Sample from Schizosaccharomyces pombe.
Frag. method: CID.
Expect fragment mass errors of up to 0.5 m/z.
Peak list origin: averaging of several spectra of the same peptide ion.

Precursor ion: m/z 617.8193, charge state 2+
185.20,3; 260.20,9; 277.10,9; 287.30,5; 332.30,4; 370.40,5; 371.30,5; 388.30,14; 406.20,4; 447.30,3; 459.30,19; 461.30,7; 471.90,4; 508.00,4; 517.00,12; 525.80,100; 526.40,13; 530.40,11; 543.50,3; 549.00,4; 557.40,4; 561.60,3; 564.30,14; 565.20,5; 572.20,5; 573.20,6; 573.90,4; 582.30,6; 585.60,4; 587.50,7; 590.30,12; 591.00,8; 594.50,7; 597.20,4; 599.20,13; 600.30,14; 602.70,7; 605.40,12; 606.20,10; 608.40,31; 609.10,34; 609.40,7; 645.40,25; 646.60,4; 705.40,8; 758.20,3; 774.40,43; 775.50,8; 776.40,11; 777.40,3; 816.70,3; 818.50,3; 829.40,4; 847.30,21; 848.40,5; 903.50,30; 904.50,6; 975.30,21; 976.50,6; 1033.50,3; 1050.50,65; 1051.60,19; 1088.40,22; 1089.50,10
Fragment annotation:
y2+: 260.20
y3+: 388.30
y4+: 459.30
y5+: 530.40
y6+: 645.40
y7+: 774.40
y8+: 903.50
y9+: 1050.50
y9++: 525.80
y10++: 582.30
b2+: 185.20
b3+: 332.30
b4+: 461.30
b5+: 590.30
b6+: 705.40
b7+: 776.40
b8+: 847.30
b9+: 975.30
b10+: 1088.40
y3-NH3+: 371.30
y9-NH3+: 1033.50
y9-H2O++: 517.00
b5-H2O+: 572.20
b8-H2O+: 829.40
parent-H2O++: 609.10
y6+ isotope: 646.60
y7+ isotope: 775.50
b7+ isotope: 777.40
b8+ isotope: 848.40
y8+ isotope: 904.50
y9+ isotope: 1051.60
b10+ isotope: 1089.50
Possible identities:
1. AIFEEDAAQLK 99%
Cleavages seen: 10 of 10
Protein's organism: Schizosaccharomyces pombe
Stretches of unproven order: none